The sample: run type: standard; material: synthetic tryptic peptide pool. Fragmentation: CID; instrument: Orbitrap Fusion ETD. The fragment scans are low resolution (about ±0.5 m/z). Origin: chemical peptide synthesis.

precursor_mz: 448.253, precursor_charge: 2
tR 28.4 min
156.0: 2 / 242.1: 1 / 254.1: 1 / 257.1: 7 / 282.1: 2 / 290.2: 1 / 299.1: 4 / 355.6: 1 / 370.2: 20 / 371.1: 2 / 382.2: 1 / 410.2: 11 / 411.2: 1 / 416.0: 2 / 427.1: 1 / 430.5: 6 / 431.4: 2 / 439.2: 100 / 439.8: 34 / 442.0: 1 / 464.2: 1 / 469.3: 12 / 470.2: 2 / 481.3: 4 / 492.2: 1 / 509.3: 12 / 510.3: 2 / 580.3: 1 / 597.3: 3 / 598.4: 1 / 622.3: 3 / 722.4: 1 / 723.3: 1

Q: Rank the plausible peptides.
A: QGLQVLTH
Confidence: 0.99

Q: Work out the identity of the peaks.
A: 156.0 y1; 257.1 y2; 282.1 b3-NH3; 299.1 b3; 370.2 y3; 371.1 y3 isotope; 410.2 b4-NH3; 411.2 b4-NH3 isotope; 439.2 prec-H2O²⁺; 469.3 y4; 470.2 y4 isotope; 509.3 b5-NH3; 510.3 b5-NH3 isotope; 597.3 y5; 598.4 y5 isotope; 622.3 b6-NH3

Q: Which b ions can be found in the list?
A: b3.

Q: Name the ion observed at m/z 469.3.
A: m/z 469.3 is y4: the last 4 residues (VLTH), charge 1+.

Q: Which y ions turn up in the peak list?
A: y1, y2, y3, y4 and y5.